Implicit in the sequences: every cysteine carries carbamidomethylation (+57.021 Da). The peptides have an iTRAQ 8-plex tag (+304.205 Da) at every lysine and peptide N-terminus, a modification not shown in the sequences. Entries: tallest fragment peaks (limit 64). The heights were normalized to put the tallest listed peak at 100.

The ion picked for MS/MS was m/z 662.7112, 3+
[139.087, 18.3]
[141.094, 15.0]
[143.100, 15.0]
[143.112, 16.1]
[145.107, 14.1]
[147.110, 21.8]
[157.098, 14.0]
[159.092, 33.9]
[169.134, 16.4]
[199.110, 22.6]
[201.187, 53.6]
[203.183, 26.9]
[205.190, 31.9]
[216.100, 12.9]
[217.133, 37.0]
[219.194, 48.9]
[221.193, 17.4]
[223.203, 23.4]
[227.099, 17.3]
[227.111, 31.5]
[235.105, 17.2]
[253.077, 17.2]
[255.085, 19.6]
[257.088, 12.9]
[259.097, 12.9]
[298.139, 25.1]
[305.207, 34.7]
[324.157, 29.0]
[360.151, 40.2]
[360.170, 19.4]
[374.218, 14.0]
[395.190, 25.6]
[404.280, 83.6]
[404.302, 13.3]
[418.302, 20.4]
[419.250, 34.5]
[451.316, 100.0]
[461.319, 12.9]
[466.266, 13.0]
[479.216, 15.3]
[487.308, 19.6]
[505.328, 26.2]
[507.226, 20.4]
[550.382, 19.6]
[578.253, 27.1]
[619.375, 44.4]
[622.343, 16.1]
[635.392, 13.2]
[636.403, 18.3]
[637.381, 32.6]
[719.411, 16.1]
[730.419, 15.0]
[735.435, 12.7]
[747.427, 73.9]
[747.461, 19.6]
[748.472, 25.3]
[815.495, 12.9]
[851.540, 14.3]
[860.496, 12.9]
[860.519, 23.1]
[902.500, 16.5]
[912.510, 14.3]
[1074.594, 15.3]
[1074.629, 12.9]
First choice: VTNQLVDFQWK (99%)
Mods: only the fixed ones
Chemical formula: C78[13C]14H144N22[15N]2O24
Error: -3.9 ppm
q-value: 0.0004
Protein match: COMM domain-containing protein 6 (COMMD6, A0ABI7VZT1)
Residues: 15-25
Residues the ladder does not order: V6-D7, F8-W10
Annotated peaks: 451.316: y1+ | 912.510: y4+ | 404.280: b1+ | 505.328: b2+ | 619.375: b3+ | 747.427: b4+ | 860.519: b5+ | 1074.594: b7+ | 159.092: imm(W)

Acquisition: The sample was taken from Felis catus. Recorded for this sample: time: 7 days post-infection. Digestion of the proteins employed trypsin. Instrument for these spectra: TripleTOF 5600.